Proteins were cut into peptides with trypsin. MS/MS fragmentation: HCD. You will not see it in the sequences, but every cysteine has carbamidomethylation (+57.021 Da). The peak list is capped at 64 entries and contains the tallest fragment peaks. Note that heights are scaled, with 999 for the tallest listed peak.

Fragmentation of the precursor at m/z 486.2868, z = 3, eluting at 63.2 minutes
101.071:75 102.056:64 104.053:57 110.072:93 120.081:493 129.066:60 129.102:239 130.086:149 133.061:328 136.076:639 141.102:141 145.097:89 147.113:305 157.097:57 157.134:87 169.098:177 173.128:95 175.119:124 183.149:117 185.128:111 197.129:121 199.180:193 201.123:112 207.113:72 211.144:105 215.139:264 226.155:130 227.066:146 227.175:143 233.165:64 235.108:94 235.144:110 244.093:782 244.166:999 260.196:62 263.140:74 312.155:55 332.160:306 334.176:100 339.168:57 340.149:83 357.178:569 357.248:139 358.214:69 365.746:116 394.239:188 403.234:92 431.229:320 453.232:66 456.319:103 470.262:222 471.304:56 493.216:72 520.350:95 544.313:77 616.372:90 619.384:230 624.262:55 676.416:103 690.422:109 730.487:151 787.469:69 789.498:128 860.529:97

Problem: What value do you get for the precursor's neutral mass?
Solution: A neutral mass of 1455.839 Da follows from (m/z − 1.00728) × 3.

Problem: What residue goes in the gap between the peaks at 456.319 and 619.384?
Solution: The gap comes to 163.065. The residue that fits is tyrosine (Y), residue mass 163.063.

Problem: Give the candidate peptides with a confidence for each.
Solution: DQLLLSPAYVIPK
Probability: 99%
Runners-up: -

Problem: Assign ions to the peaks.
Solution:
* 147.113 = y1
* 244.166 = y2
* 357.248 = y3
* 456.319 = y4
* 619.384 = y5
* 690.422 = y6
* 787.469 = y7
* 394.239 = y7 2+
* 244.093 = b2
* 357.178 = b3
* 470.262 = b4
* 129.102 = y1-H2O
* 130.086 = y1-NH3
* 226.155 = y2-H2O
* 227.066 = b2-NH3
* 339.168 = b3-H2O
* 340.149 = b3-NH3
* 453.232 = b4-NH3
* 141.102 = internal PA-CO
* 169.098 = internal PA
* 173.128 = internal LS-CO
* 183.149 = internal IP-CO
* 199.180 = internal LL-CO
* 201.123 = internal LS
* 207.113 = internal AY-CO
* 211.144 = internal IP
* 227.175 = internal LL
* 235.108 = internal AY
* 235.144 = internal YV-CO
* 263.140 = internal YV
* 332.160 = internal PAY
* 334.176 = internal AYV
* 431.229 = internal PAYV
* 544.313 = internal PAYVI
* 101.071 = imm. Q
* 136.076 = imm. Y

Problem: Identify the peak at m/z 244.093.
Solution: m/z 244.093 is labelled b2, which refers to the first 2 residues (DQ), charge 1+.

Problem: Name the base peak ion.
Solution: The m/z 244.166 peak is y2, meaning the last 2 residues (PK), charge 1+.

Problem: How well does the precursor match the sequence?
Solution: The calculated m/z is 486.2852, so the error is +3.3 ppm.